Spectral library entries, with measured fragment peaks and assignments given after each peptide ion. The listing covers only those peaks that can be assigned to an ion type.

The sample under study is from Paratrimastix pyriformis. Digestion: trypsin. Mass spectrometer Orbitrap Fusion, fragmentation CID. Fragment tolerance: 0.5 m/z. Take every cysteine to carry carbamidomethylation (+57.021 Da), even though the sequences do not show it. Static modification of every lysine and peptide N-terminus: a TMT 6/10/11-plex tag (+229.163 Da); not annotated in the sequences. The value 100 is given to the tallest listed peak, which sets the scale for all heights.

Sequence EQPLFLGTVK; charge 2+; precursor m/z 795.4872
331.27  12 a1
359.22  31 b1
376.32  33 y1
459.28  13 a2
469.26  2 b2-H2O
475.39  11 y2
487.20  62 b2
488.26  3 b2 13C
576.33  10 y3
584.23  5 b3
615.41  3 y4-H2O
633.50  47 y4
669.38  7 a4
697.43  22 b4
746.49  31 y5
747.52  3 y5 13C
786.65  37 prec-H2O 2+
816.52  8 a5
844.58  31 b5
893.58  23 y6
957.70  25 b6
1006.71  5 y7
1014.67  7 b7
1085.78  4 y8-H2O
1097.67  4 b8-H2O
1103.77  100 y8
1104.77  12 y8 13C
1115.75  10 b8
1196.77  9 b9-H2O
1213.81  2 y9-H2O
1214.81  18 b9 or y9-NH3
1231.89  19 y9
1232.85  4 y9 13C
P(correct): 99%